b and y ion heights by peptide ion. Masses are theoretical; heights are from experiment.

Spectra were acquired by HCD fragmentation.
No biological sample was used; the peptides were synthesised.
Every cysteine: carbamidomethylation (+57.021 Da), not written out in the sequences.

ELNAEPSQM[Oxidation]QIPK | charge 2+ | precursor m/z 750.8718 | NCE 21
243.13, 3 "b2"
244.17, 36 "y2"
357.18, 9 "b3"
357.25, 2 "y3"
428.21, 13 "b4"
472.75, 10 "y8++"
485.31, 1 "y4"
537.27, 2 "y9++"
557.26, 40 "b5"
629.81, 10 "y11++"
632.34, 2 "y5"
847.43, 2 "y7"
944.49, 100 "y8"
1073.53, 12 "y9"
1144.57, 6 "y10"
1257.58, 10 "b11"
1258.61, 8 "y11"

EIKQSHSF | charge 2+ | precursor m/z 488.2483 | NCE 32
166.09, 45 "y1"
243.13, 10 "b2"
253.12, 87 "y2"
362.19, 18 "b6++"
367.19, 45 "y6++"
390.18, 27 "y3"
405.71, 39 "b7++"
423.73, 21 "y7++"
477.21, 45 "y4"
605.27, 40 "y5"
723.38, 7 "b6"
733.36, 100 "y6"
810.41, 10 "b7"

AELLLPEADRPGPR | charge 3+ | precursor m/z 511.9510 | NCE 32
175.12, 1 "y1"
201.09, 37 "b2"
291.68, 11 "y5++"
314.17, 20 "b3"
384.71, 7 "y7++"
426.25, 6 "y4"
427.26, 6 "b4"
449.23, 1 "y8++"
497.76, 100 "y9++"
554.30, 66 "y10++"
554.80, 32 "b10++"
582.35, 7 "y5"
610.84, 66 "y11++"
667.38, 72 "y12++"
731.90, 4 "y13++"
994.51, 3 "y9"

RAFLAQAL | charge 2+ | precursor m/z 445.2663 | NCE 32
132.10, 54 "y1"
203.14, 35 "y2"
228.15, 2 "b2"
244.65, 2 "b4++"
280.17, 17 "b5++"
331.20, 1 "y3"
344.20, 1 "b6++"
375.21, 17 "b3"
379.72, 2 "b7++"
488.30, 80 "b4"
559.34, 100 "b5"
687.39, 97 "b6"
758.43, 24 "b7"

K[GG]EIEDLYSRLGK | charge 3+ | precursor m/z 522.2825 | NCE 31
147.11, 18 "y1"
204.13, 11 "y2"
280.68, 6 "y5++"
317.22, 7 "y3"
362.21, 36 "y6++"
365.17, 4 "b5++"
372.19, 19 "b2"
418.75, 54 "y7++"
421.72, 3 "b6++"
473.32, 10 "y4"
476.27, 17 "y8++"
485.27, 22 "b3"
540.79, 28 "y9++"
560.35, 86 "y5"
597.33, 90 "y10++"
624.81, 6 "b9++"
661.85, 57 "y11++"
681.36, 8 "b10++"
709.87, 4 "b11++"
723.41, 100 "y6"
729.34, 66 "b5"
836.50, 13 "y7"
842.43, 29 "b6"
951.53, 18 "y8"
1080.57, 10 "y9"

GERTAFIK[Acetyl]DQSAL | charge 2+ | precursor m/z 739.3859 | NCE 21
203.14, 9 "y2"
290.17, 12 "y3"
343.17, 4 "b3"
418.23, 9 "y4"
444.22, 3 "b4"
473.26, 5 "b8++"
515.26, 15 "b5"
530.77, 6 "b9++"
533.26, 20 "y5"
594.80, 30 "b10++"
638.32, 74 "b11++"
646.35, 2 "y11++"
662.33, 20 "b6"
673.84, 100 "b12++"
703.36, 36 "y6"
775.41, 67 "b7"
816.45, 13 "y7"
945.52, 53 "b8"
963.51, 5 "y8"
1060.54, 19 "b9"
1135.60, 2 "y10"
1188.60, 26 "b10"
1275.63, 12 "b11"
1346.67, 3 "b12"

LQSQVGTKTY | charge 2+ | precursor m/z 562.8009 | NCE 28
182.08, 13 "y1"
242.15, 61 "b2"
283.13, 13 "y2"
329.18, 10 "b3"
411.22, 12 "y3"
442.23, 2 "y8++"
457.24, 5 "b4"
472.26, 10 "b9++"
506.26, 5 "y9++"
512.27, 3 "y4"
556.31, 6 "b5"
569.29, 37 "y5"
668.36, 21 "y6"
714.38, 3 "b7"
796.42, 8 "y7"
842.47, 3 "b8"
883.45, 100 "y8"
943.52, 5 "b9"
1011.51, 7 "y9"